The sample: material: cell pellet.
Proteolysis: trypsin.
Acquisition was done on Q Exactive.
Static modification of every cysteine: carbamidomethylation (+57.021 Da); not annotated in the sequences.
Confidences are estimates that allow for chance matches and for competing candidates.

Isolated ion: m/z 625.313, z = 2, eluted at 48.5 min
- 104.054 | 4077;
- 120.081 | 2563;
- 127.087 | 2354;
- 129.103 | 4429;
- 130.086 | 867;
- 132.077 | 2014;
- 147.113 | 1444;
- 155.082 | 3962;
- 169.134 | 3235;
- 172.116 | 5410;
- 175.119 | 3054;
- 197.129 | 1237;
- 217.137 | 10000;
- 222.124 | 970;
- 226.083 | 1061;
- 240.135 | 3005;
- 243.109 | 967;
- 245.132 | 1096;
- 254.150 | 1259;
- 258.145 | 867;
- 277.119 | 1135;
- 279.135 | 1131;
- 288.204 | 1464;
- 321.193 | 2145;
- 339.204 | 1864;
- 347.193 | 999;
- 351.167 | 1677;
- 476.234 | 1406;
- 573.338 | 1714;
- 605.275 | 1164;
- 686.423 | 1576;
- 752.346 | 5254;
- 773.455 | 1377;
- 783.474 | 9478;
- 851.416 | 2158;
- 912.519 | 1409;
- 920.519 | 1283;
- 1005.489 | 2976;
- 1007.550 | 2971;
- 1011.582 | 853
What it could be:
1. MLGPVFEEAEK	very strong, 99%
PTMs: none
Formula: C56H88N12O18S
Monoisotopic mass: 1248.6060 Da
Matched intensity: 41%
Cleavages seen: 7 of 10
Source protein: Thioredoxin (HMPREF9195_01176, A0AA87NT29)
Residues: 35-45
Neutral mass: 1248.611 Da
Stretches of unproven order: M1-L2, G3-P4, A9-E10
Peak assignments: imm M 104.054 | imm F 120.081 | y1-18 129.103 | y1-17 130.086 | y1 147.113 | a2 217.137 | b2 245.132 | int. GPV 254.150 | y2-18 258.145 | y3 347.193 | y4 476.234 | y5 605.275 | y6 752.346 | y7 851.416 | y9 1005.489
Likely co-fragmented peptide: NQSFSAVLIDR (2+), giving y1 175.119 | b2 243.109 | y6 686.423 | y7 773.455 | y8 920.519 | y9 1007.550